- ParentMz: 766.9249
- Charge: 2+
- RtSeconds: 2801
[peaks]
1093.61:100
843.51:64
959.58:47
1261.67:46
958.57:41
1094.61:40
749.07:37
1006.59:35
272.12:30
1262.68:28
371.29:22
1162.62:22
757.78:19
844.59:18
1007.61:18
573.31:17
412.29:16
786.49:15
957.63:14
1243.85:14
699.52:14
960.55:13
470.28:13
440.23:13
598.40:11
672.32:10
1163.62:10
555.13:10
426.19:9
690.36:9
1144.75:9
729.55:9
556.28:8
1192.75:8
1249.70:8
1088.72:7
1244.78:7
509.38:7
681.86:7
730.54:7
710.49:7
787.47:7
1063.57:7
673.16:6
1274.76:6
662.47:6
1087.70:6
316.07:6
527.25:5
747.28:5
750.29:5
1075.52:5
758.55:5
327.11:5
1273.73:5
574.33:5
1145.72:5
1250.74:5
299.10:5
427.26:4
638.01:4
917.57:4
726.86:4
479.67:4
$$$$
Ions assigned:
y2+ +PR: 272.12
y3+ +V: 371.29
y4+ +V: 470.28
y5+ +Q: 598.40
y6+ +T: 699.52
y7+ +S: 786.49
y8+ +G: 843.51
y9+ +Y: 1006.59
y10+ +S: 1093.61
y11+ +V: 1192.75
y12+ +G: 1249.70
y13++ +L: 681.86
y14++ +G: 710.49
b5+: 440.23
b6+ +S: 527.25
b7+ +Y: 690.36
b11+: 1063.57
b12+ +V: 1162.62
b13+ +V: 1261.67
y10-H2O+: 1075.52
b6-H2O+: 509.38
b7-H2O+: 672.32
b10-H2O+: 917.57
a5+: 412.29
a7+: 662.47
parent-H2O++: 757.78
y7+ M+1: 787.47
y8+ M+1: 844.59
y9+ M+1: 1007.61
y10+ M+1: 1094.61
b12+ M+1: 1163.62
y12+ M+1: 1250.74
b13+ M+1: 1262.68
Putative peptide: LGLGVSYGSTQVVPR
Match probability: 0.99
Also possible: n/a
Theoretical neutral mass: 1531.8358 Da; Measured neutral mass: 1531.835 Da

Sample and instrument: Experimental condition: run type: fraction series; organism: Methanosaeta and Candidatus Velamenicoccus archaeovorus (enrichment culture); material: cells; medium: methanogenic medium with limonene as carbon source; extract: 10 000 S pellet (10kS cells); fraction: gel slice 01. Proteins were cut into peptides with trypsin. Fragmentation was carried out by CID, with LTQ Orbitrap Velos as the instrument. Low-resolution MS/MS; allow 0.5 m/z on fragment masses.